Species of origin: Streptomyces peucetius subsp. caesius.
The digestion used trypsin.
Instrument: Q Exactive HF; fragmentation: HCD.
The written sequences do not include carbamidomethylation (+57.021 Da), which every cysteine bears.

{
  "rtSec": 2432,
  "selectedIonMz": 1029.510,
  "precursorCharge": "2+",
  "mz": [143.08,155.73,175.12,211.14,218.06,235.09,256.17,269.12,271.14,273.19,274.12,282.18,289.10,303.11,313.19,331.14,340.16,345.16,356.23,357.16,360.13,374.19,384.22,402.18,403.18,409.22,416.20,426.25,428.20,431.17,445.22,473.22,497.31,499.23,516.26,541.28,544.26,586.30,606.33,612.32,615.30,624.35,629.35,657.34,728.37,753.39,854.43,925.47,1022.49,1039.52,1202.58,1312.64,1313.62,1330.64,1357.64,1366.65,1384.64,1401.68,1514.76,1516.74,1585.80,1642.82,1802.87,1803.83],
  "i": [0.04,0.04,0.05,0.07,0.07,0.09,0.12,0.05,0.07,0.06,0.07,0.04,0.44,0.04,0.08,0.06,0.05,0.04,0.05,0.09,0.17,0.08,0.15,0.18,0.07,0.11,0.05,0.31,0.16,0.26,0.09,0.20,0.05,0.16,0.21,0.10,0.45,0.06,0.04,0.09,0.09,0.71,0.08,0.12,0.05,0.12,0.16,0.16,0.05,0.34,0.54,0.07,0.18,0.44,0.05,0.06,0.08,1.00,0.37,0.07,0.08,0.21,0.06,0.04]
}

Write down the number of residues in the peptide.
20 residues in total.

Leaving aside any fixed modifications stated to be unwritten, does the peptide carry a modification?
No, none.

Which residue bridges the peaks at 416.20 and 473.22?
Spacing 57.02 -> glycine (G), residue mass 57.02.

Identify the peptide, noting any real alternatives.
AALCGAIAQYNATEPTPGPR
Certainty: almost certain, 99%

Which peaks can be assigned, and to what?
[(143.08, "b(2)+"), (175.12, "y(1)+"), (218.06, "CG internal"), (256.17, "b(3)+"), (274.12, "LC internal"), (289.10, "CGA internal"), (313.19, "IAQ internal"), (331.14, "LCG internal"), (345.16, "ALC internal"), (384.22, "AIAQ internal"), (402.18, "ALCG internal"), (409.22, "y(4)-NH3+"), (416.20, "b(4)+"), (426.25, "y(4)+"), (445.22, "a(5)+"), (473.22, "b(5)+"), (516.26, "a(6)+"), (544.26, "b(6)+"), (606.33, "y(6)-H2O+"), (624.35, "y(6)+"), (629.35, "a(7)+"), (657.34, "b(7)+"), (728.37, "b(8)+"), (753.39, "y(7)+"), (854.43, "y(8)+"), (925.47, "y(9)+"), (1022.49, "y(10)-NH3+"), (1039.52, "y(10)+"), (1202.58, "y(11)+"), (1312.64, "y(12)-H2O+"), (1313.62, "y(12)-NH3+"), (1330.64, "y(12)+"), (1384.64, "y(13)-NH3+"), (1401.68, "y(13)+"), (1514.76, "y(14)+"), (1585.80, "y(15)+"), (1642.82, "y(16)+")]

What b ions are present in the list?
b2, b3, b4, b5, b6, b7 and b8.

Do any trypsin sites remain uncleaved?
It has none.

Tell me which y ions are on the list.
y1, y4, y6, y7, y8, y9, y10, y11, y12, y13, y14, y15 and y16.